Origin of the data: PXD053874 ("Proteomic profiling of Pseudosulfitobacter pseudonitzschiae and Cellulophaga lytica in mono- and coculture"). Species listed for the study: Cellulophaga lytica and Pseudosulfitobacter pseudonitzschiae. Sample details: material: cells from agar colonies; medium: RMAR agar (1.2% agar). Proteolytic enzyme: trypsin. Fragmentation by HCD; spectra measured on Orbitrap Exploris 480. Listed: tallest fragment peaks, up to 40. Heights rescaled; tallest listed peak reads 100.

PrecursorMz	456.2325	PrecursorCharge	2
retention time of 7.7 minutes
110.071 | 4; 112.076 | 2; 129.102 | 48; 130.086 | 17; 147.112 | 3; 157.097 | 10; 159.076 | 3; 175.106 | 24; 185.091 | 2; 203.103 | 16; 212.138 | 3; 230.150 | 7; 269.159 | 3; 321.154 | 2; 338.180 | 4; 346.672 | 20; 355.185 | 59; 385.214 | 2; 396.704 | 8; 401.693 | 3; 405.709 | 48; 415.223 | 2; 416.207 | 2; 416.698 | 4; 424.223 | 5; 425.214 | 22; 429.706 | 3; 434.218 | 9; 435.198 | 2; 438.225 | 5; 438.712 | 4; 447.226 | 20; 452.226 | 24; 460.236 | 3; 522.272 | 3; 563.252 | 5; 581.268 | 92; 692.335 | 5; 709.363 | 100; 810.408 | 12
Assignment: TTKENYR
Confidence: 99%
Modified residues: none
Theoretical neutral mass: 910.4508 Da
Precursor error: -0.4 ppm
Intensity explained: 76%
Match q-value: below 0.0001
Order not fixed by the main ion series: Y6-R7
Matched peaks:
110.071 | 4 n/a; 112.076 | 2 n/a; 129.102 | 48 n/a; 130.086 | 17 n/a; 147.112 | 3 n/a; 157.097 | 10 n/a; 159.076 | 3 n/a; 175.106 | 24 a2+; 185.091 | 2 b2-H2O+; 203.103 | 16 b2+; 212.138 | 3 int(TK-H2O); 230.150 | 7 int(TK); 269.159 | 3 n/a; 321.154 | 2 y2-NH3+; 338.180 | 4 y2+; 346.672 | 20 y5-NH3++; 355.185 | 59 y5++; 385.214 | 2 n/a; 396.704 | 8 y6-H2O++; 401.693 | 3 n/a; 405.709 | 48 y6++; 415.223 | 2 n/a; 416.207 | 2 n/a; 416.698 | 4 n/a; 424.223 | 5 n/a; 425.214 | 22 n/a; 429.706 | 3 n/a; 434.218 | 9 y3-H2O+; 435.198 | 2 y3-NH3+; 438.225 | 5 n/a; 438.712 | 4 n/a; 447.226 | 20 precursor-H2O++; 452.226 | 24 y3+; 460.236 | 3 b4+; 522.272 | 3 n/a; 563.252 | 5 y4-H2O+; 581.268 | 92 y4+; 692.335 | 5 y5-NH3+; 709.363 | 100 y5+; 810.408 | 12 y6+